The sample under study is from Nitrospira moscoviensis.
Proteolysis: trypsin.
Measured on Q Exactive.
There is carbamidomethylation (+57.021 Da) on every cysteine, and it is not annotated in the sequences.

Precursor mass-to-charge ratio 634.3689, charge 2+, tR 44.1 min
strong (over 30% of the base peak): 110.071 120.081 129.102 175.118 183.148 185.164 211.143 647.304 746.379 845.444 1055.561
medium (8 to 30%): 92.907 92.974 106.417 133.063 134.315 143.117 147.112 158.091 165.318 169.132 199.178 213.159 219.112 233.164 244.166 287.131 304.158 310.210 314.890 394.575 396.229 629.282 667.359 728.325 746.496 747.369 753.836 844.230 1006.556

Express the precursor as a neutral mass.
That works out to 1266.723 Da: (m/z − 1.00728) × 2.

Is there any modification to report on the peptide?
No modification to report.

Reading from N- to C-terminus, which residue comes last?
Arginine, i.e. R.

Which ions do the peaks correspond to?
175.118 -> y_1 +R, 647.304 -> y_5, 746.379 -> y_6 +V, 845.444 -> y_7 +V, 213.159 -> b_2 +LV, 310.210 -> b_3 +P, 158.091 -> y_1-NH3, 185.164 -> a_2

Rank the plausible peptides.
- LVPIVVEQTNR | firm

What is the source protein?
ATP-dependent Clp protease proteolytic subunit (clpP, A0A0K2G6Z7), residues 2 to 12.